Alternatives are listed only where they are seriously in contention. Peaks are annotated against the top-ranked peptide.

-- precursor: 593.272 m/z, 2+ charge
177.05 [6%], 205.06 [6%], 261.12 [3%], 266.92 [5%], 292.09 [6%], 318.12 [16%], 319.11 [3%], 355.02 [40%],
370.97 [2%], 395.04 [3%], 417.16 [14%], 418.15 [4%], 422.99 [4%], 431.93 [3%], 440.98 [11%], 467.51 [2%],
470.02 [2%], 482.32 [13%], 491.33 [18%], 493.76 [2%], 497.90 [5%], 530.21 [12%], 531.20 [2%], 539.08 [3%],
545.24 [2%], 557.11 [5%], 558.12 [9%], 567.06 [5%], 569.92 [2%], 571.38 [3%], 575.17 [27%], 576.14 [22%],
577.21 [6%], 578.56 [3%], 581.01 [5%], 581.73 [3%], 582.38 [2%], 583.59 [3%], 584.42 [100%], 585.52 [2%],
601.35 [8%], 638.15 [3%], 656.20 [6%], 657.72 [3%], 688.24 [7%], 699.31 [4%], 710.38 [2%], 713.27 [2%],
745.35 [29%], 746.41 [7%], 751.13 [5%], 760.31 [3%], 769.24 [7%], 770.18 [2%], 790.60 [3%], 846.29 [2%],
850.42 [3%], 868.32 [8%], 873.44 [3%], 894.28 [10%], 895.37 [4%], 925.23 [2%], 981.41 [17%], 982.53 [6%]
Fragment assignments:
261.12 y3 +GGK
318.12 y4 +G
417.16 y5 +V
530.21 y6 +I
601.35 y7 +A
688.24 y8 +S
745.35 y9 +G
894.28 y10 +C(+45.99)
981.41 y11 +S
491.33 y11^2
205.06 b2 +GF
292.09 b3 +S
440.98 b4 +C(+45.99)
656.20 b7 +GSA
769.24 b8 +I
868.32 b9 +V
482.32 y11-H2O^2
422.99 b4-H2O
567.06 b6-H2O
638.15 b7-H2O
177.05 a2
470.02 a5
557.11 a6
584.42 prec-H2O^2
418.15 y5+i
531.20 y6+i
746.41 y9+i
770.18 b8+i
895.37 y10+i
982.53 y11+i
Candidate peptides:
1. GFSC(+45.99)GSAIVGGGK | 99%
Modifications: methylthio (MMTS) blocking on C4
Elemental formula: C49H80N14O16S2
Bonds covered: 9 of 12
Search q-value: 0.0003
Source protein: Keratin, type II cytoskeletal 4 (KRT4, P19013)
Protein positions: 14-26
Observed mass: 1184.529 Da

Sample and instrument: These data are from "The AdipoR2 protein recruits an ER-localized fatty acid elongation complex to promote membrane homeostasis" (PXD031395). Organisms in this study: Caenorhabditis elegans and Homo sapiens. Sample details: material: whole worms; extract: anti-HA immunoprecipitate; method: Orbitrap Fusion, CID ion trap. enzyme=trypsin. Note that fragmentation was by CID. Fragment tolerance: 0.5 m/z.